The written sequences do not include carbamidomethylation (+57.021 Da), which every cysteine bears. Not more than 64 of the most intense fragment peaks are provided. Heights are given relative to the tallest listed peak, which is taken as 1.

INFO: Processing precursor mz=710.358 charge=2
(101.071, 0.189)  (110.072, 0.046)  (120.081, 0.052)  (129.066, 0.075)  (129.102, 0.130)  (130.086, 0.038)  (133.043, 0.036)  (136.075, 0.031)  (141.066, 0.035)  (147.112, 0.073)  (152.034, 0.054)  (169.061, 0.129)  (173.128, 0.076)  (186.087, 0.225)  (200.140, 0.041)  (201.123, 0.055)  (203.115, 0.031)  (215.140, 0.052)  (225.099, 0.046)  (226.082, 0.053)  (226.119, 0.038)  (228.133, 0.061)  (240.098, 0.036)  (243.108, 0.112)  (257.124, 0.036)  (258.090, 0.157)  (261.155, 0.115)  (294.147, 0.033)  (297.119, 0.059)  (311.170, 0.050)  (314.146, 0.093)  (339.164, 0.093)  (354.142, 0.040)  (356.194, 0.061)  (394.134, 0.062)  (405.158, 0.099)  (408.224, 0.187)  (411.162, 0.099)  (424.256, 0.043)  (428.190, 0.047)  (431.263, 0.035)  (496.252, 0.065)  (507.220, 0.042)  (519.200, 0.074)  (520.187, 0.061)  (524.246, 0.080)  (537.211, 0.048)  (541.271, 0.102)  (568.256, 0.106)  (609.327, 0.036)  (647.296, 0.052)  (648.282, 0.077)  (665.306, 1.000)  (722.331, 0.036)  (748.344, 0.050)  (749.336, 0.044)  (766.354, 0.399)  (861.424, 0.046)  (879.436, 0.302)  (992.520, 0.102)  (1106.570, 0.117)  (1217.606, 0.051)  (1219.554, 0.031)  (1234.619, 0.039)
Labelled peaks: y_1 at 147.112, y_2 at 261.155, y_3 at 408.224, y_4 at 568.256, y_5 at 665.306, y_6 at 766.354, y_7 at 879.436, y_8 at 992.520, y_9 at 1106.570, y_10 at 1234.619, b_2 at 186.087, b_3 at 314.146, b_4 at 428.190, b_5 at 541.271, y_1-H2O at 129.102, y_1-NH3 at 130.086, y_5-NH3 at 648.282, y_6-H2O at 748.344, y_7-H2O at 861.424, y_10-NH3 at 1217.606, b_2-NH3 at 169.061, b_3-NH3 at 297.119, b_4-NH3 at 411.162, b_5-NH3 at 524.246, NL-CO internal at 200.140, LT internal at 215.140, NL internal at 228.133, QN internal at 243.108, QQ internal at 257.124, PC internal at 258.090, QNL internal at 356.194, PCF internal at 405.158, PCFN internal at 519.200, imm. Q at 101.071, imm. F at 120.081, imm. C(cam) at 133.043, y_6-H2O isotope at 749.336
Possible sequences:
1. GQQNLLTPCFNK [0.99]
Calculated monoisotopic mass: 1418.6976 Da
Explained intensity: 78%
Bond coverage: 10 of 11
Precursor neutral mass: 1418.701 Da
Order not fixed by the main ion series: G1-Q2

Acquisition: Taxonomy: Xenopus tropicalis. Recorded for this sample: material: whole embryo lysate, soluble fraction; genotype: wild type; treatment: uninjected control; time: stage 11.5. Recorded on LTQ Orbitrap Elite.